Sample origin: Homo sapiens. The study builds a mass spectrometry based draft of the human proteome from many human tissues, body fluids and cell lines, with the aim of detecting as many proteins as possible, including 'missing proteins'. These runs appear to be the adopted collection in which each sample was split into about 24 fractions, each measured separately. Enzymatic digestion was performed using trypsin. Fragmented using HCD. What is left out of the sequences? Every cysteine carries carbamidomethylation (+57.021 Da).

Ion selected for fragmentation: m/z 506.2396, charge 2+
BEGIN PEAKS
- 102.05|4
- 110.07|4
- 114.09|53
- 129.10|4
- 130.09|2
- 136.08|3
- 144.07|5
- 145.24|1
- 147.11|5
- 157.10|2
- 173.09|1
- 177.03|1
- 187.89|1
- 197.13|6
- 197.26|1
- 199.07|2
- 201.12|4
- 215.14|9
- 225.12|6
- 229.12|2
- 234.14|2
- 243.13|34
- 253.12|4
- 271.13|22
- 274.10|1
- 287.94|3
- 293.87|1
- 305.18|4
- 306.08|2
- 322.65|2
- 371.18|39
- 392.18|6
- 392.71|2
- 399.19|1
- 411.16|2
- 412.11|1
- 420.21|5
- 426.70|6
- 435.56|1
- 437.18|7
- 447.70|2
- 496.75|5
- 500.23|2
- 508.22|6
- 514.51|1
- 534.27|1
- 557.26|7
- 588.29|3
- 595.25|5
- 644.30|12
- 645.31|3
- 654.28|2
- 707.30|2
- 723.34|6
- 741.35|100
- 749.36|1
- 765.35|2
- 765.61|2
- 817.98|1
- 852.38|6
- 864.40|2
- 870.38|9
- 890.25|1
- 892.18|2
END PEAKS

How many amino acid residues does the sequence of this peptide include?
9 residues.

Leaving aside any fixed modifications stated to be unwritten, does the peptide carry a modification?
Reportable modification: yes; acetylation on the N-terminus.

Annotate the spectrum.
102.05: E immonium
110.07: H immonium
114.09: a1
129.10: y1-H2O
130.09: y1-NH3
147.11: y1
234.14: y2
243.13: a2
253.12: b2-H2O
271.13: b2
274.10: int DAS
305.18: y3
322.65: y6++
371.18: y7++
411.16: int SHDA
420.21: y4
426.70: y8-H2O++
437.18: int PSHD
508.22: int PSHDA
557.26: y5
644.30: y6
707.30: b6
723.34: y7-H2O
741.35: y7
852.38: y8-H2O
870.38: y8

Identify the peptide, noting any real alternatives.
[Acetyl]-VEPSHDASK
Posterior probability: 99%

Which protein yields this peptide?
Filamin-A (FLNA, P21333), residues 866 to 874.